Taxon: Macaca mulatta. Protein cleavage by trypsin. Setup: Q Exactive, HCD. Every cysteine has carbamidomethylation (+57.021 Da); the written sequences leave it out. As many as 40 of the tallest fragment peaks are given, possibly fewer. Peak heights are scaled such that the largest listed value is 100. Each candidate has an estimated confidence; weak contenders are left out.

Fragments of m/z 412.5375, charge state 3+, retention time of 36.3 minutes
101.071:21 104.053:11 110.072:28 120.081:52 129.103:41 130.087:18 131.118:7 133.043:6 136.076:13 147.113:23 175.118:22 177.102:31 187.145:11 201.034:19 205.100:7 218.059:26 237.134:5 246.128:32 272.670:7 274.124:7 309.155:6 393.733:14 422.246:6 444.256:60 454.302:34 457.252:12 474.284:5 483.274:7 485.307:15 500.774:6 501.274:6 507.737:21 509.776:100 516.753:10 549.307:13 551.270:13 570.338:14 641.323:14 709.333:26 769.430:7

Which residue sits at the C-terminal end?
Arginine, i.e. R.

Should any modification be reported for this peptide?
The answer is no.

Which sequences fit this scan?
GCMTLEVNRR (very high)

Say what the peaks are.
  509.776 y8^2
  444.256 y7^2
  218.059 b2
  175.118 y1
  393.733 y6^2
  104.053 immonium M
  769.430 y6-NH3
  272.670 y4^2
  133.043 immonium C(cam)
  501.274 y8-H2O^2+i
  500.774 y8-H2O^2

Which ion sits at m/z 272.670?
For m/z 272.670, the assignment is y4^2: the last 4 residues (VNRR), charge 2+.

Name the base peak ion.
m/z 509.776 represents y8^2, namely the last 8 residues (MTLEVNRR), charge 2+.

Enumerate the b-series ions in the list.
b2.

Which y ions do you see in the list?
y1, y4, y6, y7 and y8.